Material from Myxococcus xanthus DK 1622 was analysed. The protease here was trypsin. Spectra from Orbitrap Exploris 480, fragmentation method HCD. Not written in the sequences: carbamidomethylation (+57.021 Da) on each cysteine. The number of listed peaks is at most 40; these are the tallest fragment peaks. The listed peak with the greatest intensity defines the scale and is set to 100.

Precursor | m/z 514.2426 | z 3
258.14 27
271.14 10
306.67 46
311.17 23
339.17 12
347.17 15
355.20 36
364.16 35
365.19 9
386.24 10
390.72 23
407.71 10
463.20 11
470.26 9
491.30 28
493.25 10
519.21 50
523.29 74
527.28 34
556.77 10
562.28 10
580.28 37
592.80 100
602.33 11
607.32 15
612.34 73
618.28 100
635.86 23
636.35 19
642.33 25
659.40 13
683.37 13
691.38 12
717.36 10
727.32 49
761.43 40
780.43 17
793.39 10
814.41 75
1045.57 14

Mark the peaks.
* 347.17 = y3 +DGR
* 519.21 = y5 +GD
* 618.28 = y6 +V
* 717.36 = y7 +V
* 814.41 = y8 +P
* 407.71 = y8^2
* 365.19 = b4
* 580.28 = b6 +SQ
* 727.32 = b7 +M[Oxidation]
* 364.16 = b7^2
* 562.28 = b6-H2O
* 258.14 = int GIS

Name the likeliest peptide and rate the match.
GHGISQM[Oxidation]PVVGDDGR - very strong

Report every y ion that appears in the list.
y3, y5, y6, y7 and y8.